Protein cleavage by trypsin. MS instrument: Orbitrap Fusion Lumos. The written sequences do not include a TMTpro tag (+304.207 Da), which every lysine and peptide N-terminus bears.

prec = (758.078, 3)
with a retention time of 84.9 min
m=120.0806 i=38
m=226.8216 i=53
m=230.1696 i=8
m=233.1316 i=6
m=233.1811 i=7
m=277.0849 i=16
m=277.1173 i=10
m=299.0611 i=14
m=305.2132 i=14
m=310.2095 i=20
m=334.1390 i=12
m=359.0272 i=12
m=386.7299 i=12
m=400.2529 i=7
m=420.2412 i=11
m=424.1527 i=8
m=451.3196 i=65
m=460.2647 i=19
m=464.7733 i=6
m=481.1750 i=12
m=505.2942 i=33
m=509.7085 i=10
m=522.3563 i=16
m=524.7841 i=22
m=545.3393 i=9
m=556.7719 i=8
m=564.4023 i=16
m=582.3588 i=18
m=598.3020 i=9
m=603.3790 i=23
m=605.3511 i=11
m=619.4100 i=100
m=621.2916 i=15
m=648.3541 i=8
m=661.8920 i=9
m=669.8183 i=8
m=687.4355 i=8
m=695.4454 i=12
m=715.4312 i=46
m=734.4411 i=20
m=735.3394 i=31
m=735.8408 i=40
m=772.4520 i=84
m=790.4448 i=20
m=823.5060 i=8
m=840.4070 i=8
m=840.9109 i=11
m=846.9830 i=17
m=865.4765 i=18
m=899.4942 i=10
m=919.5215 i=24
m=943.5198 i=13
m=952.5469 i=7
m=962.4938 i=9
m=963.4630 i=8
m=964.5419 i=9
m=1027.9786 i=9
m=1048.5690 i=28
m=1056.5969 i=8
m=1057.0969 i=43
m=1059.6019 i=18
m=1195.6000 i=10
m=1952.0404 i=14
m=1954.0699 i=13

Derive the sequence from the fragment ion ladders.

The uncharged mass of the precursor at m/z 758.078 (3+) is 2271.212 Da.

y ions: C-terminus first, starting mass water plus a proton (19.018):
y1 451.3196: +432.3018 = K(+304.21)
y2 522.3563: +71.0367 = A
y3 619.4100: +97.0537 = P
y4 734.4411: +115.0311 = D
y5 865.4765: +131.0354 = M
y6 964.5419: +99.0654 = V
Gap from the last y ion to MH+: 1307.68 = a gap that this step does not resolve

b series, read from the N-terminus, beginning at a proton (1.007):
b2 505.2942: +504.2869 = a gap, perhaps A + E, or C + P, after taking off the terminal +304.21
b4 715.4312: +210.1370 = a gap, perhaps L/I + P
b5 772.4520: +57.0208 = G
b6 919.5215: +147.0695 = F
b7 1048.5690: +129.0475 = E
b8 1195.6000: +147.0310 = M(+15.99)

Given the precursor mass, the b ion at 1195.6000 and the y ion at 964.5419 break bonds that are 113.08 apart: L/I

Together the steps give [504.2869][210.1370]GFEM[+15.9949]LVMDPAK, with each open stretch written as its mass. L stands for leucine or isoleucine, which have the same mass.

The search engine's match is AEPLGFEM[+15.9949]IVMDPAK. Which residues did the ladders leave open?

504.2869 = [+304.2071]-AE (calculated 504.287)
210.1370 = PL (calculated 210.137)
Whole peptide: calculated 2271.214 Da, measured 2271.212.

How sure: 99%
Fragment annotation: 619.4100 is y3, 772.4520 is b5, 451.3196 is y1, 715.4312 is b4, 120.0806 is immonium F, 505.2942 is b2, 1048.5690 is b7, 919.5215 is b6, 310.2095 is y3++, 734.4411 is y4, 865.4765 is y5, 522.3563 is y2, 277.0849 is internal EM[+15.9949], 305.2132 is intact tag, 334.1390 is internal GFE, 481.1750 is internal GFEM[+15.9949], 1195.6000 is b8, 277.1173 is internal FE, 964.5419 is y6, 424.1527 is internal FEM[+15.9949], 687.4355 is a4
Probable co-eluting peptide: DVEKELEQLMK (3+), giving 582.3588 is y2, 648.3541 is b3, 695.4454 is y3, 823.5060 is y4, 952.5469 is y5